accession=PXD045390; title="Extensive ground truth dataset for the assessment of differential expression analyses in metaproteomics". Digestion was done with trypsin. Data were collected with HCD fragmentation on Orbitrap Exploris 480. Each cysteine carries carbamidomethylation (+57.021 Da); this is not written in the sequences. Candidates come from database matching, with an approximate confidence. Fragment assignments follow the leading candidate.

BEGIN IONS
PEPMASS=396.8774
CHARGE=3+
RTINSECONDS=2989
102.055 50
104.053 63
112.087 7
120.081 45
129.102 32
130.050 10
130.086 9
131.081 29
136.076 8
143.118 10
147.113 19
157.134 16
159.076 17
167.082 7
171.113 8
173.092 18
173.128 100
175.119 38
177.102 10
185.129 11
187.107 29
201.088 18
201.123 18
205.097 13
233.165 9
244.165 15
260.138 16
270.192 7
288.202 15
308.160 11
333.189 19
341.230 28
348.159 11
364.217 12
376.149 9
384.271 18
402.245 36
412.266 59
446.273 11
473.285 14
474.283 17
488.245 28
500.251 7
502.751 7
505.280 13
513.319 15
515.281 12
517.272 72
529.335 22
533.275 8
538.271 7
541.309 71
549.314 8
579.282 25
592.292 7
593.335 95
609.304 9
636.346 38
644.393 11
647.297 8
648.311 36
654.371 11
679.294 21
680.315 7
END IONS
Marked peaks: 175.119 -> y1; 288.202 -> y2; 402.245 -> y3; 517.272 -> y4; 648.311 -> y5; 270.192 -> b2; 341.230 -> b3; 412.266 -> b4; 541.309 -> b5; 500.251 -> y4-NH3; 384.271 -> a4; 102.055 -> immonium E; 104.053 -> immonium M; 112.087 -> immonium R-NH3
Candidates: {"RLAAEMDNLR": "99%"}
Mods: none | Chemical formula: C48H85N17O16S | Precursor mass error: +1.9 ppm | Bonds covered: 8 of 9 | Neutral mass: 1187.610 Da | Termini: one end was not made by the enzyme